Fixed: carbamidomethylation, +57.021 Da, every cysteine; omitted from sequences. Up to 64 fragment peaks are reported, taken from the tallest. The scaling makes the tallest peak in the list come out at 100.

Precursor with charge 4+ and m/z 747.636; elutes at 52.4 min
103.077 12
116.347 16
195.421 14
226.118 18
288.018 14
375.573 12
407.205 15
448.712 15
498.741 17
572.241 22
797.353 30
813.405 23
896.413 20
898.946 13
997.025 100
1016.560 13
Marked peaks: internal-QP = 226.12 | y(7)++ = 407.21 | b(8)++ = 448.71 | b(5)+ = 572.24 | b(7)+ = 797.35 | y(7)+ = 813.41 | b(8)+ = 896.41 | y(16)++ = 898.95 | y(18)++ = 997.03
Best candidate: DRDGQPQVVPVAADQREVTIPDLEPSR, about even
Observed mass: 2986.515 Da

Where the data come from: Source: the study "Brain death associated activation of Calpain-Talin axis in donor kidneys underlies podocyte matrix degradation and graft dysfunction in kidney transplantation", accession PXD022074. Sampled organism(s): Homo sapiens. The sample: run type: fraction series; material: kidney cortex biopsy, pooled; fraction: gel slice 03. The proteins underwent trypsin digestion. Spectra from Q Exactive HF.